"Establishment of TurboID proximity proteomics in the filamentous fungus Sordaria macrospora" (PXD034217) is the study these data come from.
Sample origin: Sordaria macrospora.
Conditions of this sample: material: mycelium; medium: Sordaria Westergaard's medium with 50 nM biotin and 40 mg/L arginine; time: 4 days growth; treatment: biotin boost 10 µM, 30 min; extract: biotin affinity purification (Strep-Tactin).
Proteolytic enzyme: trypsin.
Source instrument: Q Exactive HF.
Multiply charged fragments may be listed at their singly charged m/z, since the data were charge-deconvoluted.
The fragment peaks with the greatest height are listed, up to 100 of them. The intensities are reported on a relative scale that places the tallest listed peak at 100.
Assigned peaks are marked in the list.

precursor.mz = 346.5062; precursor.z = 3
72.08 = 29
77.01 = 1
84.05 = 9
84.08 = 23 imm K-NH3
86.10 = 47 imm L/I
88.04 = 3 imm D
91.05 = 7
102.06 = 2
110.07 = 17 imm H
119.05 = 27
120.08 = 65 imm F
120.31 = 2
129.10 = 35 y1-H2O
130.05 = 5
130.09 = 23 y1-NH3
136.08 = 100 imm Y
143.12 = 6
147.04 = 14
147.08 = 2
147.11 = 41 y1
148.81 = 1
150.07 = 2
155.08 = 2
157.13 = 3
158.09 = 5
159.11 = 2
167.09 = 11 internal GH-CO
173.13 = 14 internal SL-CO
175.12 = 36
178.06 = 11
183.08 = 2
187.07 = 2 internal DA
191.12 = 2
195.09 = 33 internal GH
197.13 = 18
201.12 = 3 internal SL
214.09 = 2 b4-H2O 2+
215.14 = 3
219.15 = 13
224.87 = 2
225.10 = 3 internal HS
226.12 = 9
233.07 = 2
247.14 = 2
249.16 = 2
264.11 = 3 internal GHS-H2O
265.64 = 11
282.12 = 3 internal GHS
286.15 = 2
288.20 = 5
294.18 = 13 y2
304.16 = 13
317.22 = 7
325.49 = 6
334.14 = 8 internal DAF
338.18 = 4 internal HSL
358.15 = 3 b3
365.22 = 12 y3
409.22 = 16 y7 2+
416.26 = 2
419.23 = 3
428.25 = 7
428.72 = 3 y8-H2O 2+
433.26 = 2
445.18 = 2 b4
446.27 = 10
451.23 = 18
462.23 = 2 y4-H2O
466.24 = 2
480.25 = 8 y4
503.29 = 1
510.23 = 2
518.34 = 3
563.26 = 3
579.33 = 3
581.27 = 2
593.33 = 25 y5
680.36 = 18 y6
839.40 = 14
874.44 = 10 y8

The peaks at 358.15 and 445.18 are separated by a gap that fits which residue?
With a residue mass of 87.03, serine (S) matches the gap of 87.03.

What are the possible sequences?
#1 YGHSLDAFK | very strong, 99%

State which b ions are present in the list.
b3 and b4.

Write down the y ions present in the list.
y1, y2, y3, y4, y5, y6, y7 and y8.